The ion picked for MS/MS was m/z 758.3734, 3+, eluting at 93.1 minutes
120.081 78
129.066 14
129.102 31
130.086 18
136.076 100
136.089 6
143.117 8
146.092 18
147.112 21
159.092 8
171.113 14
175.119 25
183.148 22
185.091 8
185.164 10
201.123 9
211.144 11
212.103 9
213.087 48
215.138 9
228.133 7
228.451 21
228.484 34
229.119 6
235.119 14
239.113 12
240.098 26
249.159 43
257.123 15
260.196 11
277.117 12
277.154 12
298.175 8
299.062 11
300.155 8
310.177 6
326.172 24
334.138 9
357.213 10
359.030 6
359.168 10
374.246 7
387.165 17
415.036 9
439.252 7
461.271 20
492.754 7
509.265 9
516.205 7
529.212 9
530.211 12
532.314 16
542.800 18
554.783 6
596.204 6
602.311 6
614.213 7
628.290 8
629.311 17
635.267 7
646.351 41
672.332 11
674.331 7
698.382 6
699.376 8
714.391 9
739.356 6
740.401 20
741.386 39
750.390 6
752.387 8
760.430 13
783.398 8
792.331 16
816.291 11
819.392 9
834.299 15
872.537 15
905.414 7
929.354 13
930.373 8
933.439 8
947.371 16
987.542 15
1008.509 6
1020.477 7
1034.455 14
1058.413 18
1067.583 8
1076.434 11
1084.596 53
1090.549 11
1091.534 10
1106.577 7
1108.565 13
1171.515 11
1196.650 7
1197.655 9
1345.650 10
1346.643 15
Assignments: [(120.081, "Imm-F"), (129.102, "y1-18"), (130.086, "y1-17"), (136.076, "Imm-Y"), (143.117, "int(GL-28)"), (147.112, "y1"), (171.113, "int(GL)"), (183.148, "int(IP-28)"), (185.091, "int(PD-28)"), (201.123, "int(DI-28)"), (211.144, "int(IP)"), (213.087, "int(PD)"), (228.133, "int(LN)"), (229.119, "int(DI)"), (239.113, "b2-18"), (240.098, "b2-17"), (257.123, "b2"), (260.196, "y2"), (300.155, "int(GLE)"), (326.172, "int(IPD)"), (357.213, "y3-17"), (374.246, "y3"), (387.165, "b3-17"), (439.252, "int(IPDI)"), (461.271, "y4"), (532.314, "y5"), (542.800, "y10^2"), (596.204, "b5-18"), (614.213, "b5"), (646.351, "y6"), (740.401, "y14-17^2"), (816.291, "b7-18"), (834.299, "b7"), (947.371, "b8"), (987.542, "y9"), (1058.413, "b9-18"), (1067.583, "y10-17"), (1076.434, "b9"), (1084.596, "y10"), (1171.515, "b10-18")]
Peptide matches:
* QQFEGYGLEIPDILNASNLK with an aluminium ion in place of three protons (+23.958 Da) (unlocalised) (0.90)
Species: Homo sapiens

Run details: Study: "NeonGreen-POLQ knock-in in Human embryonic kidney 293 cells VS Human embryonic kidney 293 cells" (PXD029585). Taxonomy: Homo sapiens. Experimental condition: strain: HEK-293T; material: nuclear extract; extract: mNeonGreen-Trap immunoprecipitation. The proteins had been digested by trypsin. The spectra come from Orbitrap Exploris 480, and fragmentation was by HCD.